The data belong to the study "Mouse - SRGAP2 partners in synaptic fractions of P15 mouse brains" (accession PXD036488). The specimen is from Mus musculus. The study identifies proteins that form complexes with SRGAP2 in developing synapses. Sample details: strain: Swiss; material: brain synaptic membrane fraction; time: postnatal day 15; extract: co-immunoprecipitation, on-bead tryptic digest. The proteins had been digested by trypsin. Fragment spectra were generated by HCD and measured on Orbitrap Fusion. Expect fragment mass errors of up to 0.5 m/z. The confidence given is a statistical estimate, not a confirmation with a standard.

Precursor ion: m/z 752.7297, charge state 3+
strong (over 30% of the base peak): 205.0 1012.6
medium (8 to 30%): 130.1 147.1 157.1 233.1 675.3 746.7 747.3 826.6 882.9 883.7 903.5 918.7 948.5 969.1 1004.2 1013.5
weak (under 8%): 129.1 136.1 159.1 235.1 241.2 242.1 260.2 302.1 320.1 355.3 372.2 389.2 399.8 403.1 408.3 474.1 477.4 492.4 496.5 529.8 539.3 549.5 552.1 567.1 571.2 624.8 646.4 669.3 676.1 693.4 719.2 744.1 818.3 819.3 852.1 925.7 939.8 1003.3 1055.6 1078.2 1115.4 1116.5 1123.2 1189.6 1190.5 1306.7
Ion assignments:
- 147.1: y1 +K
- 693.4: y11(2+)
- 826.6: y13(2+) +HE
- 882.9: y14(2+) +L
- 918.7: y15(2+) +A
- 969.1: y16(2+) +T
- 1012.6: y17(2+) +S
- 675.3: y17(3+)
- 1078.2: y18(2+) +M
- 719.2: y18(3+)
- 233.1: b2 +TM
- 320.1: b3 +S
- 492.4: b5 +TA
- 1055.6: b18(2+)
- 129.1: y1-H2O
- 130.1: y1-NH3
- 302.1: b3-H2O
- 403.1: b4-H2O
- 474.1: b5-H2O
- 205.0: a2
Proposed peptides:
* TMSTALHELRELERQNTVK - very strong
Mods: none
Formula: C94H162N30O32S
Error: -0.9 ppm
Bond coverage: 8 of 18
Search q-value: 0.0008
Residues whose order the peaks leave open: H7-E8, L9-V18